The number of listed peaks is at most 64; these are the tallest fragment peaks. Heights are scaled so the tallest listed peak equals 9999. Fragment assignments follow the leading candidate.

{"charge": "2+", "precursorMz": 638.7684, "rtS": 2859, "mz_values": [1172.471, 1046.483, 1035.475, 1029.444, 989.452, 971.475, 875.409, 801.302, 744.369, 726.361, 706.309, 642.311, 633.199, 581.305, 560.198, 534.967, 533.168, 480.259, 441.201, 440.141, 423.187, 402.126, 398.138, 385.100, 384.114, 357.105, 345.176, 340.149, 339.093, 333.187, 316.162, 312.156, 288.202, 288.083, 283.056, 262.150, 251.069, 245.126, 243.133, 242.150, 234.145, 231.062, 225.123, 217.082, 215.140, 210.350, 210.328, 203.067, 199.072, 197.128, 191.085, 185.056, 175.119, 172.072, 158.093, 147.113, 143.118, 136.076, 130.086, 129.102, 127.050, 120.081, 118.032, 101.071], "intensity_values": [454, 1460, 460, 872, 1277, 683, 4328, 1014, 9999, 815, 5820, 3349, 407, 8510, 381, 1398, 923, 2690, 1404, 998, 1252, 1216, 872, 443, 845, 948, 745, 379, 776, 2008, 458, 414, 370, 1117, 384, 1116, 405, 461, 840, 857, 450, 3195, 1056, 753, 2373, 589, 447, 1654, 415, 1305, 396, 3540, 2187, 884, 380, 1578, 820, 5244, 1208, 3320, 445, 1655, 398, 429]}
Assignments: 175.119 [y1 +R], 262.150 [y2 +S], 333.187 [y3 +A], 480.259 [y4 +F], 581.305 [y5 +T], 744.369 [y6 +Y], 875.409 [y7 +M], 989.452 [y8 +N], 1046.483 [y9 +G], 231.062 [b2 +DD], 288.083 [b3 +G], 402.126 [b4 +N], 533.168 [b5 +M], 158.093 [y1-NH3], 245.126 [y2-NH3], 316.162 [y3-NH3], 726.361 [y6-H2O], 1029.444 [y9-NH3], 384.114 [b4-H2O], 385.100 [b4-NH3], 203.067 [a2], 172.072 [internal GN], 120.081 [imm F], 136.076 [imm Y]
Proposed peptide: DDGNMYTFASR
ID confidence: confident, 99%
Mods: none | Calculated monoisotopic mass: 1275.5190 Da | Error: +2.5 ppm | Bond coverage: 9 of 10 | Organism: Clostridioides difficile

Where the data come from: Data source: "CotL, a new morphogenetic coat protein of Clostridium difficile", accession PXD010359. The biological source of the sample is Clostridioides difficile 630. Spore protein pellets in 8 M urea/100 mM NH4HCO3, sonicated, reduced (TCEP), alkylated (iodoacetamide), digested with Lys-C then trypsin, C18 desalted; nLC-1000 coupled to Q Exactive HF, DDA. Recorded for this sample: strain: 630; material: spores; extract: total spore proteins, urea 8 M. The peptides result from digestion with trypsin. The peptide ions were fragmented by HCD; the mass spectrometer was Q Exactive HF.